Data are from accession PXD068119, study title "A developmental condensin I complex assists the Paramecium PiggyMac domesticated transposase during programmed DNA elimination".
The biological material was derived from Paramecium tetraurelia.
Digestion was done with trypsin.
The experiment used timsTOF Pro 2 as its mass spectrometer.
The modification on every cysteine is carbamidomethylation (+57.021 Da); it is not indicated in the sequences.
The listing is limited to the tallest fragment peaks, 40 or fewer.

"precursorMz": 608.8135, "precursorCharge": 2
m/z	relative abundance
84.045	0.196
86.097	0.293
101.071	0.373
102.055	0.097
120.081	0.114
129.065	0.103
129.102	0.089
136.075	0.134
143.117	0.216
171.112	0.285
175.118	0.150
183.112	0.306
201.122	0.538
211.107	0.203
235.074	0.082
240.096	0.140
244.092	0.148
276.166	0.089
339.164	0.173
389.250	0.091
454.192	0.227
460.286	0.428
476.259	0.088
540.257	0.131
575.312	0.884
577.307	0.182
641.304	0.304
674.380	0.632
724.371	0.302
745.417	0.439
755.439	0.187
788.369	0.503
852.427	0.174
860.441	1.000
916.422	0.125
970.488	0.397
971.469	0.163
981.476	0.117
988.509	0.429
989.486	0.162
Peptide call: EVQDAVDALTR (firm, 99%)
Modified residues: none
Theoretical neutral mass: 1215.6095 Da
Explained intensity: 70%
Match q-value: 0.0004
Residues whose order the peaks leave open: E1-V2
Ion assignments:
- immonium E-H2O, 84.045
- immonium L/I, 86.097
- immonium Q, 101.071
- a1, 102.055
- int. AV-CO, 143.117
- int. AV, 171.112
- y1, 175.118
- a2, 201.122
- b2-H2O, 211.107
- int. QD, 244.092
- y2, 276.166
- b3-H2O, 339.164
- y3, 389.250
- b4-H2O, 454.192
- y4, 460.286
- y5, 575.312
- y6, 674.380
- y7, 745.417
- y8, 860.441
- y9-H2O, 970.488
- y9-NH3, 971.469
- y9, 988.509